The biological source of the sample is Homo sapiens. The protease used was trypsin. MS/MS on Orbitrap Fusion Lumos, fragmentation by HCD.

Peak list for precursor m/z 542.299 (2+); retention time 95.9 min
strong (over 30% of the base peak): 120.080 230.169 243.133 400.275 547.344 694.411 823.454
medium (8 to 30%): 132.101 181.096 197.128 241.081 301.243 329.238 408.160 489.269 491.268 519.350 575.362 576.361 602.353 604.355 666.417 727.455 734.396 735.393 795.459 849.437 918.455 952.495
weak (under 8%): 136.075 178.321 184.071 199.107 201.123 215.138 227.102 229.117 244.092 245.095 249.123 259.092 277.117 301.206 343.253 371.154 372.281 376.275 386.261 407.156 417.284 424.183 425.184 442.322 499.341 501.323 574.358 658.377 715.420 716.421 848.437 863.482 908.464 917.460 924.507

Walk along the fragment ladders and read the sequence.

The precursor sits at m/z 542.299 with charge 2+, so the neutral mass is 1082.583 Da.

b series, read from the N-terminus, starting from a proton (1.007):
b1 329.238: +328.231 = V with the terminal +229.16
b2 400.275: +71.037 = A
b3 547.344: +147.069 = F
b4 694.411: +147.067 = F
b5 823.454: +129.043 = E
b6 952.495: +129.041 = E
The gap from the last b ion to the whole peptide (MH+, less water) is 113.09, which corresponds to L/I

For the matched peptide, (tmt)-VAFFEEL, the calculated mass is 1082.585 Da. Note that the steps do not separate L from I.

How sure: 99%
Identified fragments:
| m/z | ion |
|---|---|
| 120.080 | immonium F |
| 132.101 | y(1) |
| 230.169 | cleaved tag |
| 241.081 | int. EE-H2O |
| 243.133 | y(2)-H2O |
| 249.123 | int. FE-CO |
| 259.092 | int. EE |
| 277.117 | int. FE |
| 301.243 | a(1) |
| 329.238 | b(1) |
| 372.281 | a(2) |
| 400.275 | b(2) |
| 424.183 | int. FFE |
| 519.350 | a(3) |
| 547.344 | b(3) |
| 666.417 | a(4) |
| 694.411 | b(4) |
| 795.459 | a(5) |
| 823.454 | b(5) |
| 924.507 | a(6) |
| 952.495 | b(6) |